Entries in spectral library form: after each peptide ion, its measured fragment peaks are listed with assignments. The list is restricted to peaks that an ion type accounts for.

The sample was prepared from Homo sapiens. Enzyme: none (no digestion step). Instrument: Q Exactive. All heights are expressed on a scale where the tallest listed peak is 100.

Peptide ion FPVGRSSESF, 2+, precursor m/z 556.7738
{166.086, 16} y1
{169.133, 8} int. PV-CO
{197.128, 4} int. PV
{245.129, 11} b2
{253.118, 10} y2
{474.232, 6} b9²⁺
{547.773, 6} parent-H2O²⁺
{751.345, 4} y7-H2O
{769.345, 51} y7
{850.406, 3} y8-H2O
{860.431, 8} b8
{868.415, 82} y8
{947.450, 10} b9
{965.468, 100} y9
Confidence: very high, 99%

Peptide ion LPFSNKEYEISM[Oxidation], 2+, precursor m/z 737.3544
{120.079, 12} imm(F)
{136.076, 13} imm(Y)
{166.053, 39} y1
{183.149, 11} a2
{189.087, 14} y2-CH4SO
{211.144, 9} b2
{217.135, 6} int. PF-CO
{235.074, 10} y2-H2O
{245.129, 7} int. PF
{253.085, 100} y2
{293.113, 7} int. EY
{358.215, 6} b3
{366.169, 6} y3
{554.769, 7} b9²⁺
{680.808, 8} y11²⁺
{798.412, 7} b7-H2O
{816.431, 8} b7
{915.400, 5} y7
{979.486, 9} b8
{1090.529, 10} b9-H2O
{1108.531, 98} b9
{1116.484, 17} y9
{1199.565, 7} y10-CH4SO
{1221.619, 36} b10
{1246.536, 6} y10-NH3
{1263.558, 17} y10
{1360.596, 7} y11
Confidence: very high, 99%

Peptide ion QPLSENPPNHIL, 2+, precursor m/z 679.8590
{199.072, 10} int. SE-H2O
{209.092, 5} b2-NH3
{217.083, 5} int. SE
{251.149, 3} int. HI
{322.178, 4} b3-NH3
{331.126, 4} int. SEN
{382.245, 5} y3
{409.207, 10} b4-NH3
{446.215, 8} int. PPNH
{462.243, 4} int. PNHI
{559.296, 6} int. PPNHI
{593.341, 7} y5
{605.303, 8} b11-H2O²⁺
{651.313, 11} b6-H2O
{652.298, 6} b6-NH3
{690.394, 100} y6
{787.410, 5} y7-NH3
{804.436, 23} y7
{933.482, 5} y8
{959.459, 28} b9-H2O
{1020.508, 11} y9
{1096.508, 74} b10-H2O
{1133.585, 6} y10
Confidence: very high, 99%

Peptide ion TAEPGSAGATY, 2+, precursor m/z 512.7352
{136.076, 55} imm(Y)
{145.097, 63} a2
{155.081, 7} b2-H2O
{173.092, 83} b2
{182.081, 100} y1
{201.087, 8} int. AE
{224.103, 9} int. PGS-H2O
{230.112, 5} int. GAT
{242.113, 16} int. PGS
{265.118, 19} y2-H2O
{283.129, 73} y2
{301.149, 5} int. AGAT
{302.134, 22} b3
{313.151, 19} int. PGSA
{336.155, 14} y3-H2O
{370.173, 15} int. PGSAG
{393.177, 20} y4-H2O
{441.209, 28} int. PGSAGA
{464.214, 10} y5-H2O
{543.243, 8} b6
{551.244, 8} y6-H2O
{596.271, 7} b7-H2O
{608.267, 16} y7-H2O
{614.278, 9} b7
{653.289, 18} b8-H2O
{671.299, 33} b8
{705.320, 71} y8-H2O
{723.330, 56} y8
{742.337, 33} b9
{825.372, 8} b10-H2O
{843.389, 10} b10
Confidence: very high, 99%

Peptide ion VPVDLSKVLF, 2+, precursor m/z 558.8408
{166.086, 83} y1
{169.133, 62} a2
{197.128, 55} b2
{279.170, 21} y2
{312.155, 24} int. PVD
{361.217, 7} b7-H2O²⁺
{370.222, 6} b7²⁺
{411.224, 6} b4
{425.239, 9} int. PVDL
{428.285, 11} int. LSKV
{444.247, 9} int. DLSK
{506.334, 6} y4
{512.270, 9} int. PVDLS
{593.368, 18} y5
{640.366, 16} int. PVDLSK
{706.447, 10} y6
{721.423, 14} b7-H2O
{739.437, 49} b7
{820.488, 7} b8-H2O
{821.477, 71} y7
{838.502, 15} b8
{920.547, 29} y8
{1017.597, 100} y9
Confidence: very high, 99%

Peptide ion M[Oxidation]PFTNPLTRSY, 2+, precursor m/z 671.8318
{120.079, 23} imm(F)
{136.076, 14} imm(Y)
{181.098, 12} b2-CH4SO
{182.081, 6} y1
{183.150, 3} int. PL-CO
{211.144, 4} int. PL
{212.103, 4} int. NP
{216.097, 4} int. TN
{245.096, 10} b2
{245.129, 6} int. PF
{328.165, 5} b3-CH4SO
{392.166, 8} b3
{425.214, 8} y3
{475.198, 4} b4-H2O
{526.261, 10} y4
{639.353, 6} y5
{736.400, 100} y6
{850.441, 55} y7
{951.496, 44} y8
{1098.563, 39} y9
{1161.559, 5} b10
{1195.614, 37} y10
Confidence: very high, 99%